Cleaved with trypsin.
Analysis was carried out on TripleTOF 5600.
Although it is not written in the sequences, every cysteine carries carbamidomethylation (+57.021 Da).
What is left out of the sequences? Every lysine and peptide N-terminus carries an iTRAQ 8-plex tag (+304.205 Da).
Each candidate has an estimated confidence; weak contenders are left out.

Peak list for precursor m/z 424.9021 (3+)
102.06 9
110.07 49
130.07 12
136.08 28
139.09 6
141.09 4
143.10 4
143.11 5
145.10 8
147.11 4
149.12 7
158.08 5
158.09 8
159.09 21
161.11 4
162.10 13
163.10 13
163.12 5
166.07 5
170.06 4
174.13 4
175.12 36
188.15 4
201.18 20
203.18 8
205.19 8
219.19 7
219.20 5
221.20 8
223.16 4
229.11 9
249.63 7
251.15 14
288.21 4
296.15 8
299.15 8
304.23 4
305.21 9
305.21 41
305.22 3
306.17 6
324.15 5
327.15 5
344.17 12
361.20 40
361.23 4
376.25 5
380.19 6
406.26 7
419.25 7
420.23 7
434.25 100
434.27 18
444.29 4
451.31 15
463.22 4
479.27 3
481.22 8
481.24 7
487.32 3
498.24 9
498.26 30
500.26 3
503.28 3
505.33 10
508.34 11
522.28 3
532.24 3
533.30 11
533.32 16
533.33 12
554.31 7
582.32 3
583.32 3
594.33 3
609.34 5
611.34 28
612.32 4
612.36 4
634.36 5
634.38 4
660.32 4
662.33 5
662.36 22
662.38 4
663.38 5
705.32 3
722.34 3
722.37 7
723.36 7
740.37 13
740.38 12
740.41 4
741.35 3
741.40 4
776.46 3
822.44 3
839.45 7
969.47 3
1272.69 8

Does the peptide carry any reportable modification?
No reportable modification.

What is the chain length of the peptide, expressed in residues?
7 residues long.

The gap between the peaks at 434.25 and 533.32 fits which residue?
A residue mass of 99.07, that of valine (V), matches the observed gap of 99.07.

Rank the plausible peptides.
EVELHWR
Conf.: confident

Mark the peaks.
102.06 = immonium E; 110.07 = immonium H; 158.09 = y(1)-NH3; 159.09 = immonium W; 175.12 = y(1); 223.16 = int LH-CO; 249.63 = y(3)^2+; 251.15 = int LH; 305.21 = tag ion; 306.17 = y(4)^2+; 344.17 = y(2)-NH3; 361.20 = y(2); 406.26 = a(1); 420.23 = y(6)^2+; 434.25 = b(1); 498.26 = y(3); 505.33 = a(2); 533.32 = b(2); 611.34 = y(4); 634.38 = a(3); 662.36 = b(3); 722.37 = y(5)-H2O; 723.36 = y(5)-NH3; 740.38 = y(5); 839.45 = y(6); 1272.69 = p

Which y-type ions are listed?
y1, y2, y3, y4, y5 and y6.

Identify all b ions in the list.
b1, b2 and b3.

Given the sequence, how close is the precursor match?
Since the calculated m/z is 424.9049, the error works out to -6.6 ppm.